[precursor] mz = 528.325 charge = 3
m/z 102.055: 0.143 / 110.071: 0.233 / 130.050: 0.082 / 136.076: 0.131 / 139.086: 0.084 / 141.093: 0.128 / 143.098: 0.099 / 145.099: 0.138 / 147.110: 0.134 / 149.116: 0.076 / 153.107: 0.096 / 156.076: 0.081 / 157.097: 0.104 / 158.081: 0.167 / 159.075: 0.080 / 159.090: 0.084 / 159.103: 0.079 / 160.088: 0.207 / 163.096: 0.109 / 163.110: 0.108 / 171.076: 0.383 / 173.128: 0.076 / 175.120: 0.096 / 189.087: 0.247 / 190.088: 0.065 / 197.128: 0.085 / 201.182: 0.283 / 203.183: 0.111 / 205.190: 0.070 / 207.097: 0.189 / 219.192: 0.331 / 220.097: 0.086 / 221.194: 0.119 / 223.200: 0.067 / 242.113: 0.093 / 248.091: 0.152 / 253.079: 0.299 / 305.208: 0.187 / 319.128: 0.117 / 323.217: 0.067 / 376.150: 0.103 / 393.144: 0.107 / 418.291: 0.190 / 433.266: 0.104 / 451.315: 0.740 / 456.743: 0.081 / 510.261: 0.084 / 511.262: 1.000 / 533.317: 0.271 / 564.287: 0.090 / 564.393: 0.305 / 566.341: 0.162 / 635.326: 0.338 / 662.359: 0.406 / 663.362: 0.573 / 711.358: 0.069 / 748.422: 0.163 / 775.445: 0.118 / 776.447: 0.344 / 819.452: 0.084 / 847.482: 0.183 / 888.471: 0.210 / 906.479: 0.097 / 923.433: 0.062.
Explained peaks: y1+ (451.315); y2+ (564.393); b1+ (433.266); b3+ (635.326); b4+ (748.422); b5+ (819.452); b6+ (906.479); b6-H2O+ (888.471); intact tag (305.208)
Best hit: (itraq8)-QSDLASLIK(itraq8)
Estimated confidence: firm, 99%
Elemental formula: C56[13C]14H123N17[15N]2O21
Bonds covered: 7 of 8
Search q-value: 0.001
Measured neutral mass: 1581.953 Da
Order not shown by the fragments: S2-D3

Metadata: Source organism: Penaeus vannamei. Experimental condition: material: hepatopancreas; treatment: white spot syndrome virus infection; time: 12 h post infection. The sample was digested using trypsin. MS used: Q Exactive HF.